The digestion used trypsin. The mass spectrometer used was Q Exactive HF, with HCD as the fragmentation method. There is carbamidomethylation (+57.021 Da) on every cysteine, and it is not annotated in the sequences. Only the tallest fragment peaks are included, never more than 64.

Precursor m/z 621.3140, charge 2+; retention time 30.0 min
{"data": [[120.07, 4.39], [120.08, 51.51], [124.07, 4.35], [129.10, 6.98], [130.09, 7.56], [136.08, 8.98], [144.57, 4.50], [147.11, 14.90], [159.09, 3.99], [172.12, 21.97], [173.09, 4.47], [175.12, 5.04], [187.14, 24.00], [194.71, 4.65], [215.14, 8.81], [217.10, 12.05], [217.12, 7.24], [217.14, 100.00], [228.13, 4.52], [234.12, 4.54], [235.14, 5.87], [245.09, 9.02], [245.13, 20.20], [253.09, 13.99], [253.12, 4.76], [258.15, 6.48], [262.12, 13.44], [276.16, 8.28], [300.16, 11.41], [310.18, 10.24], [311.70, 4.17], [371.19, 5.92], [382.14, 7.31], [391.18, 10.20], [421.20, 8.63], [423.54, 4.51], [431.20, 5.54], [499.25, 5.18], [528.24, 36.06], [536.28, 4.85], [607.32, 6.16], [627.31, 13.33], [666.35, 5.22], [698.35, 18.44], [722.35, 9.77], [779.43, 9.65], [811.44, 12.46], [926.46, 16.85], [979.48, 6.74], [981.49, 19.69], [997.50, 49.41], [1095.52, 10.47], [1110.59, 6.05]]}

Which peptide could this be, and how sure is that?
* MLADLAVHDEK 99%

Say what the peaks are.
- a2, 217.14
- y9, 997.50
- y4, 528.24
- b2, 245.13
- y6, 698.35
- y8, 926.46
- y1, 147.11
- int(HD), 253.09
- y5, 627.31
- int(LAD), 300.16
- b10, 1095.52
- y3, 391.18
- y1-17, 130.09
- int(HDE), 382.14
- y1-18, 129.10
- y9-18, 979.48
- y2-18, 258.15
- int(ADLA), 371.19
- b4, 431.20
- y9^2, 499.25

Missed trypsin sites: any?
No missed cleavages.

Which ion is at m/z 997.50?
m/z 997.50 is identified as y9, representing the last 9 residues (ADLAVHDEK), charge 1+.